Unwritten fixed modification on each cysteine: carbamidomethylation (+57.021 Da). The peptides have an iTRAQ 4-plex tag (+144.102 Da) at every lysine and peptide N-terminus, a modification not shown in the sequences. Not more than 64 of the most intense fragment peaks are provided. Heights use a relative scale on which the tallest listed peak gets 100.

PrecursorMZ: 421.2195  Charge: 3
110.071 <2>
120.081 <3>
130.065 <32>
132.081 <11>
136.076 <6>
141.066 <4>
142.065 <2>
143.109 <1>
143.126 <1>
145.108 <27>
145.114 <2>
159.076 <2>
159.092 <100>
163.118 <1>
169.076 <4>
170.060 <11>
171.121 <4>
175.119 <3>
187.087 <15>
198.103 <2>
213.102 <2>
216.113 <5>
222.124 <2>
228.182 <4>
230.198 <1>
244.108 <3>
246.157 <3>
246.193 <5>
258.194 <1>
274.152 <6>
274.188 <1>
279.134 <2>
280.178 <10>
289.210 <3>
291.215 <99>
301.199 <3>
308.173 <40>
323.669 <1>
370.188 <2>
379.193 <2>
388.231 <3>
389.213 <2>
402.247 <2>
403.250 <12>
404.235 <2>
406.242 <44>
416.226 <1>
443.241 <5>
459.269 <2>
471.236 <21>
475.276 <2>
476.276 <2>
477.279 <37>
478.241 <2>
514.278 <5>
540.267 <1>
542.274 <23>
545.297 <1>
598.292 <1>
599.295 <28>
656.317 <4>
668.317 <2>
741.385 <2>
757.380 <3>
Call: YYAGWADK
Assignment confidence: very strong, 99%
Modified residues: only the fixed ones | Formula: C55[13C]6H84N12[15N]2O15 | Calculated monoisotopic mass: 1260.6383 Da | Precursor neutral mass: 1260.637 Da
Peak assignments:
y1	291.215
y2	406.242
y3	477.279
b1	308.173
b2	471.236
b3	542.274
b4	599.295
y1-NH3	274.188
y2-H2O	388.231
y2-NH3	389.213
y3-H2O	459.269
y4-NH3++	323.669
a1	280.178
a2	443.241
a3	514.278
internal GW-CO	216.113
internal GW	244.108
immonium Y	136.076
immonium W	159.092
intact tag	145.108

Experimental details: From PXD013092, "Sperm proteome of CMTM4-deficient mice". Biological source: Mus musculus. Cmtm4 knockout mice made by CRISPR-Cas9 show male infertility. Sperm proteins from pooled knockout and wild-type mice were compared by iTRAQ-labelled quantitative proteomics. Experimental condition: material: sperm; itraq mix: Cmtm4 knockout and wild type. The protease used was trypsin. The peptides were measured on Q Exactive.